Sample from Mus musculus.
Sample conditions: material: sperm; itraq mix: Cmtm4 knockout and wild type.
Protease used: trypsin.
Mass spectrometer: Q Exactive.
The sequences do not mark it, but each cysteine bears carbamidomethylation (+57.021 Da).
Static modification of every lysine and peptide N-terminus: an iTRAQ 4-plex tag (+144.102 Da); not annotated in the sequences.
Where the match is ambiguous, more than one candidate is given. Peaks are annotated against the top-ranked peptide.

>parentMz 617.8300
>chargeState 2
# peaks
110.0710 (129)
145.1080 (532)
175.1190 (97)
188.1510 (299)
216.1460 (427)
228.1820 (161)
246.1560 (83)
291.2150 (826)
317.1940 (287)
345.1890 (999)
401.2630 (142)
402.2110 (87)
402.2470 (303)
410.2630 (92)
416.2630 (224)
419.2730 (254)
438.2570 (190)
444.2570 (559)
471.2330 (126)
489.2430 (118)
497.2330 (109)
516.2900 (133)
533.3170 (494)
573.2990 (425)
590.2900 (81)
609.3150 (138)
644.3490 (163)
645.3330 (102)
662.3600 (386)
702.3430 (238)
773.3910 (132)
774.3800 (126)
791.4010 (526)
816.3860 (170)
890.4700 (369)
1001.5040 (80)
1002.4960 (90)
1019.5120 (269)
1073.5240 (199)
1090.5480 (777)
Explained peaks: 291.2150 y1 +K, 419.2730 y2 +Q, 533.3170 y3 +N, 662.3600 y4 +E, 791.4010 y5 +E, 890.4700 y6 +V, 1019.5120 y7 +E, 216.1460 b1 +A, 345.1890 b2 +E, 444.2570 b3 +V, 573.2990 b4 +E, 702.3430 b5 +E, 816.3860 b6 +N, 401.2630 y2-H2O, 402.2470 y2-NH3, 516.2900 y3-NH3, 644.3490 y4-H2O, 645.3330 y4-NH3, 773.3910 y5-H2O, 774.3800 y5-NH3, 1001.5040 y7-H2O, 188.1510 a1, 317.1940 a2, 416.2630 a3, 609.3150 precursor-NH3 2+, 145.1080 cleaved tag
Best match: AEVEENQK
Certainty: near certain, 99%
Mods: only the fixed ones | Theoretical neutral mass: 1233.6445 Da | Precursor mass error: +0.8 ppm | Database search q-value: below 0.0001 | Species: Mus musculus